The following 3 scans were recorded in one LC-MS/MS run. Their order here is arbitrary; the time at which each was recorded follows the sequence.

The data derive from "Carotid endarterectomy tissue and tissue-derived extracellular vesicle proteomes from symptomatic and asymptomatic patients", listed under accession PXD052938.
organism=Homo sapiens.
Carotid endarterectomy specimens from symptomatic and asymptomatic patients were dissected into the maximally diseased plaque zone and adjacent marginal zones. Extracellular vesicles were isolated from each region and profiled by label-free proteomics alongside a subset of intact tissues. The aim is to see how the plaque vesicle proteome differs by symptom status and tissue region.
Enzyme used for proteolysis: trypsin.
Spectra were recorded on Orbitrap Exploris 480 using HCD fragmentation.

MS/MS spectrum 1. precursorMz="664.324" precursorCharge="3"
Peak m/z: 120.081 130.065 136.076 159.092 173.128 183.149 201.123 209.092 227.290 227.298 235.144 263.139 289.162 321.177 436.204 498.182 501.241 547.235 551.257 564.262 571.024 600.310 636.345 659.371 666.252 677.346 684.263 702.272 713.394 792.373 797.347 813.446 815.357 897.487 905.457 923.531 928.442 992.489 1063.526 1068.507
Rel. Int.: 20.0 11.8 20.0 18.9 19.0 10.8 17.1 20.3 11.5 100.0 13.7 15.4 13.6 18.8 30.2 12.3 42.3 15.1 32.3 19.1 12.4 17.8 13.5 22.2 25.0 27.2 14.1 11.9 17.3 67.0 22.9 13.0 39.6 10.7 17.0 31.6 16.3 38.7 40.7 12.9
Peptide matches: {"EPSDSWLIASLDLQN[Deamidated]SSK": 0.98}
Assigned peaks:
792.373  y(7)
1063.526  y(10)
815.357  b(7)
992.489  y(9)
436.204  y(4)
677.346  y(6)
797.347  b(7)-H2O
209.092  b(2)-H2O
564.262  y(5)
173.128  int SL-CO
159.092  Imm-W
321.177  y(3)
201.123  int SL
905.457  y(8)
928.442  b(8)
547.235  y(5)-NH3
684.263  b(6)-H2O
636.345  y(12)-H2O^2
1068.507  b(10)-H2O
498.182  b(5)-H2O
702.272  b(6)
Retention time: 73.5 min

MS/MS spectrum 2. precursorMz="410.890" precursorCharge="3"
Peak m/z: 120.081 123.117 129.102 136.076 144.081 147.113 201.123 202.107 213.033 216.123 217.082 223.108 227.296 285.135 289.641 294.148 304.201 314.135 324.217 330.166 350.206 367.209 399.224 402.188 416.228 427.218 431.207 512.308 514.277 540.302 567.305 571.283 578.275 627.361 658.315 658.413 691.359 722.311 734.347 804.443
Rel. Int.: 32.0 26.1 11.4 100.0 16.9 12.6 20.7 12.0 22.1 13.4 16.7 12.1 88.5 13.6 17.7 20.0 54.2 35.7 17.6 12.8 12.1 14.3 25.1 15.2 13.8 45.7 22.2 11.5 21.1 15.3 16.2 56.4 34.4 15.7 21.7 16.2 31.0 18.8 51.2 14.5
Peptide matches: {"PTDILLFHM[Oxidation]K": 0.99}
Assigned peaks:
427.218  b(4)
314.135  b(3)
578.275  y(4)
120.081  Imm-F
691.359  y(5)
399.224  a(4)
431.207  y(3)
514.277  y(4)-CH4SO
294.148  y(2)
289.641  y(4)^2
567.305  y(9)^2
627.361  y(5)-CH4SO
540.302  b(5)
804.443  y(6)
367.209  y(3)-CH4SO
330.166  int TDI
147.113  y(1)
512.308  a(5)
129.102  y(1)-H2O
Retention time: 38.2 min

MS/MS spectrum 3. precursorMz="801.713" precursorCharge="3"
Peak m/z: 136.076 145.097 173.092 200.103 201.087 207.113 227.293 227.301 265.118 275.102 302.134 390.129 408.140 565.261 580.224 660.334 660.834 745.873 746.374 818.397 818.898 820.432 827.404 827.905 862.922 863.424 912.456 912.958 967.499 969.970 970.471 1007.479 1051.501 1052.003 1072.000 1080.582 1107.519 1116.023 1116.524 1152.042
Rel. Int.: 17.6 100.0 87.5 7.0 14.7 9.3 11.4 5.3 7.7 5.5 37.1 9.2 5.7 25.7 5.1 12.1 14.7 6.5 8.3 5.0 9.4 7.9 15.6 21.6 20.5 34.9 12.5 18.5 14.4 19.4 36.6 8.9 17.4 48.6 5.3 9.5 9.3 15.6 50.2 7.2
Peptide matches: {"TAEYDVAYGESHLFRVPSYQA": 0.99}
Assigned peaks:
145.097  a(2)
173.092  b(2)
302.134  b(3)
970.471  y(17)^2 iso1
863.424  y(15)^2 iso1
565.261  y(5)
827.905  y(14)^2 iso1
862.922  y(15)^2
969.970  y(17)^2
912.958  y(16)^2 iso1
136.076  Imm-Y
1051.501  y(18)^2
827.404  y(14)^2
1116.023  y(19)^2
201.087  y(2)-NH3
967.499  y(8)
912.456  y(16)^2
1080.582  y(9)
818.898  y(14)-NH3^2
1107.519  y(19)-NH3^2
390.129  int EYD-H2O
746.374  y(13)^2 iso1
820.432  y(7)
200.103  y(2)-H2O
745.873  y(13)^2
408.140  int EYD
580.224  b(5)
818.397  y(14)-H2O^2
Retention time: 61.3 min